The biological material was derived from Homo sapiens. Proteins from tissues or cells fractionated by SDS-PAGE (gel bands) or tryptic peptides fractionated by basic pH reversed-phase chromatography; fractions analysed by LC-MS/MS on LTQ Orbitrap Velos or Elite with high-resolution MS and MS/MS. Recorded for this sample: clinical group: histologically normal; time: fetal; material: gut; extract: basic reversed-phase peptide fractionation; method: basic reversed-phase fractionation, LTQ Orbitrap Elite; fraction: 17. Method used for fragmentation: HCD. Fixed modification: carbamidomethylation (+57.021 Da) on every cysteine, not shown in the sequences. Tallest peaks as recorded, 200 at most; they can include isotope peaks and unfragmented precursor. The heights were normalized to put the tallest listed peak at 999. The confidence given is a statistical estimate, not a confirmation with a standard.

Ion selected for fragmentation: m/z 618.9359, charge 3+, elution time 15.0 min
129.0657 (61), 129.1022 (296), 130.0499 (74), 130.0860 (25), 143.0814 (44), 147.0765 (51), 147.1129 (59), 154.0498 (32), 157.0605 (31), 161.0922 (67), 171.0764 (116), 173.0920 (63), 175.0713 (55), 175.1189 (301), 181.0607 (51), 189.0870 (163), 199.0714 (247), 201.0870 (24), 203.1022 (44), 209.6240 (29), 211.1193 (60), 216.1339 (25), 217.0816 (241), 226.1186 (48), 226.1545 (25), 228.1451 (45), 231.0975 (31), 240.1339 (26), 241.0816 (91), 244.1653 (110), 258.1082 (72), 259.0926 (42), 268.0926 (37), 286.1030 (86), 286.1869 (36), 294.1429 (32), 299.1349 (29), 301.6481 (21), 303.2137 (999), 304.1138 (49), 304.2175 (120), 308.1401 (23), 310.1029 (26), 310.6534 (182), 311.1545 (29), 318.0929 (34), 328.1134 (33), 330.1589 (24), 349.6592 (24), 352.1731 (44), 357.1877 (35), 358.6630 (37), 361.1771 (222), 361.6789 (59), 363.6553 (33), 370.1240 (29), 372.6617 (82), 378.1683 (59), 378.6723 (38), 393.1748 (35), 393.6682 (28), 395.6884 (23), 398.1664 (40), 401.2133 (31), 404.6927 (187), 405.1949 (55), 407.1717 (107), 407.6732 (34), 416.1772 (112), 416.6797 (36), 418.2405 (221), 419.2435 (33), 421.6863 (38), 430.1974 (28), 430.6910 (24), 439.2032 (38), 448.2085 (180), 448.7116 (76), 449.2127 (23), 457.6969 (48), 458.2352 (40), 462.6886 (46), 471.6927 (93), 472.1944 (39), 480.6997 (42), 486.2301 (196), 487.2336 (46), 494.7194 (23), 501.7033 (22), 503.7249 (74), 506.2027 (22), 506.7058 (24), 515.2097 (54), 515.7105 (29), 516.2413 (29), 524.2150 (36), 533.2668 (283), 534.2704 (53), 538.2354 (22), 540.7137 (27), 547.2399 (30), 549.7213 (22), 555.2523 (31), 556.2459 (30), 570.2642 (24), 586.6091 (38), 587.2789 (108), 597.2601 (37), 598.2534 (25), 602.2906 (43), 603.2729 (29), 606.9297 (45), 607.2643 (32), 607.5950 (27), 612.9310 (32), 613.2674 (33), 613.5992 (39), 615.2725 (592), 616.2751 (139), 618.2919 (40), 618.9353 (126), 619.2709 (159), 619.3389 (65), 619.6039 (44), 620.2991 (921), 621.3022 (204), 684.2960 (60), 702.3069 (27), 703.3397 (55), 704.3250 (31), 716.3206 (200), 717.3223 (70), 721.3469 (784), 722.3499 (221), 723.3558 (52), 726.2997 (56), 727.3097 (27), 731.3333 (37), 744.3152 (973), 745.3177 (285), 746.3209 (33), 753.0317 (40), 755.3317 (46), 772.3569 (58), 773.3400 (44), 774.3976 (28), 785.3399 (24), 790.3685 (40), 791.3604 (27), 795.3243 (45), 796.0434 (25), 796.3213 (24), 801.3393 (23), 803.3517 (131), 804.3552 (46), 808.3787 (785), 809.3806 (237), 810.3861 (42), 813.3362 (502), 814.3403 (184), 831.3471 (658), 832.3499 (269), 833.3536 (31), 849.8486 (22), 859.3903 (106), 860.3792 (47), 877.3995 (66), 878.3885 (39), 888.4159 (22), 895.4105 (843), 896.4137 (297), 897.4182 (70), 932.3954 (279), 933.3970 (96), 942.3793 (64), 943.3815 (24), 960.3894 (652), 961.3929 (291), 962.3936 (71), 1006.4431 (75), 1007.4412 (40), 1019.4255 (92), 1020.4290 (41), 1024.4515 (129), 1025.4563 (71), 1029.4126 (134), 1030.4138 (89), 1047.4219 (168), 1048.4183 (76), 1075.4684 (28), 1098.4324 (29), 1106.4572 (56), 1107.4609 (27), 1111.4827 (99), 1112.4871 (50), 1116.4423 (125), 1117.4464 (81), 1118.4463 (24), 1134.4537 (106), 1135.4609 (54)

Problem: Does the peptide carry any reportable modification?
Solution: No modification to report.

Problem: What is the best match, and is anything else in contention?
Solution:
  AREEEESESSTSDDKR - 0.99

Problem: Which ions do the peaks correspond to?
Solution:
175.1189  y1
303.2137  y2
418.2405  y3
209.6240  y3^2+
533.2668  y4
310.6534  y5^2+
721.3469  y6
361.1771  y6^2+
808.3787  y7
404.6927  y7^2+
895.4105  y8
448.2085  y8^2+
1024.4515  y9
1111.4827  y10
556.2459  y10^2+
228.1451  b2
357.1877  b3
486.2301  b4
615.2725  b5
308.1401  b5^2+
744.3152  b6
372.6617  b6^2+
831.3471  b7
416.1772  b7^2+
960.3894  b8
480.6997  b8^2+
1047.4219  b9
524.2150  b9^2+
1134.4537  b10
286.1869  y2-NH3
401.2133  y3-NH3
516.2413  y4-NH3
602.2906  y5-H2O
603.2729  y5-NH3
301.6481  y5-H2O^2+
703.3397  y6-H2O
704.3250  y6-NH3
352.1731  y6-H2O^2+
790.3685  y7-H2O
395.6884  y7-H2O^2+
877.3995  y8-H2O
878.3885  y8-NH3
439.2032  y8-H2O^2+
1006.4431  y9-H2O
503.7249  y9-H2O^2+
547.2399  y10-H2O^2+
211.1193  b2-NH3
597.2601  b5-H2O
299.1349  b5-H2O^2+
726.2997  b6-H2O
363.6553  b6-H2O^2+
813.3362  b7-H2O
407.1717  b7-H2O^2+
942.3793  b8-H2O
471.6927  b8-H2O^2+
1029.4126  b9-H2O
515.2097  b9-H2O^2+
1116.4423  b10-H2O
458.2352  a4
587.2789  a5
716.3206  a6
803.3517  a7
932.3954  a8
1019.4255  a9
1106.4572  a10
612.9310  p-H2O^3+
618.9353  p^3+
147.0765  SS-CO internal
157.0605  SS-H2O internal
161.0922  ST-CO internal
171.0764  ST-H2O internal
175.0713  SS internal
189.0870  ST internal
199.0714  ES-H2O internal
217.0816  ES internal
231.0975  EE-CO internal
241.0816  EE-H2O internal
259.0926  EE internal
286.1030  SES-H2O internal
304.1138  SES internal
318.0929  SDD internal
304.2175  y2 iso1
311.1545  y5^2+ iso1
361.6789  y6^2+ iso1
405.1949  y7^2+ iso1
407.6732  b7-H2O^2+ iso1
416.6797  b7^2+ iso1
419.2435  y3 iso1
448.7116  y8^2+ iso1
449.2127  y8^2+ iso2
472.1944  b8-H2O^2+ iso1
487.2336  b4 iso1
515.7105  b9-H2O^2+ iso1
534.2704  y4 iso1
613.2674  p-H2O^3+ iso1
613.5992  p-H2O^3+ iso2
616.2751  b5 iso1
619.2709  p^3+ iso1
619.6039  p^3+ iso2
717.3223  a6 iso1
722.3499  y6 iso1
723.3558  y6 iso2
727.3097  b6-H2O iso1
745.3177  b6 iso1
746.3209  b6 iso2
804.3552  a7 iso1
809.3806  y7 iso1
810.3861  y7 iso2
814.3403  b7-H2O iso1
832.3499  b7 iso1
833.3536  b7 iso2
896.4137  y8 iso1
897.4182  y8 iso2
933.3970  a8 iso1
943.3815  b8-H2O iso1
961.3929  b8 iso1
962.3936  b8 iso2
1007.4412  y9-H2O iso1
1020.4290  a9 iso1
1025.4563  y9 iso1
1030.4138  b9-H2O iso1
1048.4183  b9 iso1
1107.4609  a10 iso1
1112.4871  y10 iso1
1117.4464  b10-H2O iso1
1118.4463  b10-H2O iso2
1135.4609  b10 iso1

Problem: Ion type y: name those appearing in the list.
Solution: y1, y2, y3, y4, y5, y6, y7, y8, y9 and y10.

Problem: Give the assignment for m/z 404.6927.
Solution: For m/z 404.6927, the assignment is y7^2+: the last 7 residues (STSDDKR), charge 2+.

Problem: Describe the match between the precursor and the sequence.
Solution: The mass error is -0.9 ppm, as the calculated m/z is 618.9364.

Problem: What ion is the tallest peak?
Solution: It is y2 at m/z 303.2137: the last 2 residues (KR), charge 1+.